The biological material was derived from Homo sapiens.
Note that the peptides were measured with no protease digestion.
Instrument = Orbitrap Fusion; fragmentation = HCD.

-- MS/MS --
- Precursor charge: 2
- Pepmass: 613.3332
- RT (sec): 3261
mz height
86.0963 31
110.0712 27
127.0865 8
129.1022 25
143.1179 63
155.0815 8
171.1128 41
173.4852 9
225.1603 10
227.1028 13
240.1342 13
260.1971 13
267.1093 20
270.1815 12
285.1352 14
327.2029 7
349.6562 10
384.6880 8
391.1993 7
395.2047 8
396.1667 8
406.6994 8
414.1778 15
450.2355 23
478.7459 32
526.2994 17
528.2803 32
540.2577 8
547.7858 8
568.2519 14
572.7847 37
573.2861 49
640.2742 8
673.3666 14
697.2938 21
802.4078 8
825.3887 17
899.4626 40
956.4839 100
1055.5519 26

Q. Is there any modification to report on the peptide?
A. None.

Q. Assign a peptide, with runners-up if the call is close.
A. {"GLVGPEFHEKL": "99%"}

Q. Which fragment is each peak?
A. 86.0963 immonium L/I; 110.0712 immonium H; 127.0865 GP-CO internal; 143.1179 a2; 155.0815 GP internal; 171.1128 b2; 227.1028 PE internal; 260.1971 y2; 267.1093 HE internal; 270.1815 b3; 285.1352 FH internal; 327.2029 b4; 395.2047 HEK internal; 396.1667 EFH-H2O internal; 414.1778 EFH internal; 450.2355 y7²⁺; 478.7459 y8²⁺; 526.2994 y4; 528.2803 y9²⁺; 547.7858 b10²⁺; 640.2742 PEFHE internal; 673.3666 y5; 802.4078 y6; 899.4626 y7; 956.4839 y8; 1055.5519 y9

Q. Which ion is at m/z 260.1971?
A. You are looking at y2 at m/z 260.1971, which corresponds to the last 2 residues (KL), charge 1+.

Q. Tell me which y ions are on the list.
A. y2, y4, y5, y6, y7, y8 and y9.

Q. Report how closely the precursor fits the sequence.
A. Theoretical m/z 613.3324; mass error +1.3 ppm.

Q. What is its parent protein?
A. Plectin (PLEC, Q15149), residues 3222 to 3232.